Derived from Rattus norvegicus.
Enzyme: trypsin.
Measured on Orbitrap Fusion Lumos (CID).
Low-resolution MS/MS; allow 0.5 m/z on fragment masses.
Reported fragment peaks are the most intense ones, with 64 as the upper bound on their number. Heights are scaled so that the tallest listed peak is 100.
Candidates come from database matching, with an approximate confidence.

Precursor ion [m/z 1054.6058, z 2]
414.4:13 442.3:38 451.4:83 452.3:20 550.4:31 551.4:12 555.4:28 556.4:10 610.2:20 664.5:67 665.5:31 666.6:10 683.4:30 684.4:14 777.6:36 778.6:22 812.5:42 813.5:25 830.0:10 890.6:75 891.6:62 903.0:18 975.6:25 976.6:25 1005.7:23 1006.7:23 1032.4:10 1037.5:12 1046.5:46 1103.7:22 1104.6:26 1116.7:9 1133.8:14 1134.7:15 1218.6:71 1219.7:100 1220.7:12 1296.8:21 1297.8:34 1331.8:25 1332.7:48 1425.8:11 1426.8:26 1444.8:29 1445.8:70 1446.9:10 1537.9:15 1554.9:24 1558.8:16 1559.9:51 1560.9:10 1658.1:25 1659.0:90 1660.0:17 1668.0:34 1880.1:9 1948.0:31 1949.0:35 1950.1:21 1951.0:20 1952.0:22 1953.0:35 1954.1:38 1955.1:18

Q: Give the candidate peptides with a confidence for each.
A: (tmtpro)-HLQEYQDLLNVK(tmtpro) (prob. 99%)

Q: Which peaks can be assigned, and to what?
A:
* 414.4 = a1+
* 442.3 = b1+
* 451.4 = y1+
* 452.3 = y1+ iso1
* 550.4 = y2+
* 551.4 = y2+ iso1
* 555.4 = b2+
* 556.4 = b2+ iso1
* 664.5 = y3+
* 665.5 = y3+ iso1
* 683.4 = b3+
* 684.4 = b3+ iso1
* 777.6 = y4+
* 778.6 = y4+ iso1
* 812.5 = b4+
* 813.5 = b4+ iso1
* 890.6 = y5+
* 975.6 = b5+
* 1005.7 = y6+
* 1046.5 = precursor-NH3++
* 1103.7 = b6+
* 1116.7 = y7-NH3+
* 1133.8 = y7+
* 1218.6 = b7+
* 1296.8 = y8+
* 1331.8 = b8+
* 1425.8 = y9+
* 1426.8 = b9-H2O+
* 1444.8 = b9+
* 1558.8 = b10+

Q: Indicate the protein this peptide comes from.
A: Glial fibrillary acidic protein (Gfap, P47819), residues 343 to 354.